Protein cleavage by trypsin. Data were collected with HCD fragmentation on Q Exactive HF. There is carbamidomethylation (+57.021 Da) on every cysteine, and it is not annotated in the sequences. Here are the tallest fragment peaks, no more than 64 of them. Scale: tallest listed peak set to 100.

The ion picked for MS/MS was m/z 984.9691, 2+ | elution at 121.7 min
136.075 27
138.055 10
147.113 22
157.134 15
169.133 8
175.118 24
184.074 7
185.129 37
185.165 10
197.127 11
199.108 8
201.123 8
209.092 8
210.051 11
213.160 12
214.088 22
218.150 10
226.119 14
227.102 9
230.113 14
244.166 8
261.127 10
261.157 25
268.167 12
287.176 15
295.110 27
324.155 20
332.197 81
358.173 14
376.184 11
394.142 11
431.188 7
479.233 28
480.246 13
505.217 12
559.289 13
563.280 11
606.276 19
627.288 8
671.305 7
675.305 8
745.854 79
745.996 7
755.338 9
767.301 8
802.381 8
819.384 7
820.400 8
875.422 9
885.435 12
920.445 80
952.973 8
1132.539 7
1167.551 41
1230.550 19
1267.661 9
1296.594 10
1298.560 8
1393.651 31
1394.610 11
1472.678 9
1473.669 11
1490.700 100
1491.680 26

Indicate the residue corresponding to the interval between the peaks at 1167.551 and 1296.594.
Peak-to-peak difference 129.043; matches glutamate (E), residue mass 129.043.

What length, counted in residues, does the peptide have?
17 residues long.

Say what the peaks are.
147.113 [y1 +K], 261.157 [y2 +N], 376.184 [y3 +D], 606.276 [y5 +TE], 820.400 [y7 +TI], 1167.551 [y10 +PSY], 1296.594 [y11 +E], 1393.651 [y12 +P], 1490.700 [y13 +P], 745.854 [y13++], 185.129 [b2 +LA], 332.197 [b3 +F], 479.233 [b4 +M[+15.9949]], 802.381 [b7 +PPE], 358.173 [y3-H2O], 1472.678 [y13-H2O], 1473.669 [y13-NH3], 157.134 [a2], 952.973 [prec-CH4SO++], 199.108 [PE-CO internal], 209.092 [PE-H2O internal], 227.102 [PE internal], 295.110 [FM[+15.9949] internal], 324.155 [PPE internal], 671.305 [PPEPSY internal], 136.075 [imm. Y]

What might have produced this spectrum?
LAFM[+15.9949]PPEPSYTITEDNK - firm, 99%

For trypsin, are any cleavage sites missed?
Missed sites: 0.

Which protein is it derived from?
Alpha/beta hydrolase domain-containing protein aho-3 (aho-3, Q21221, Caenorhabditis elegans), residues 50 to 66.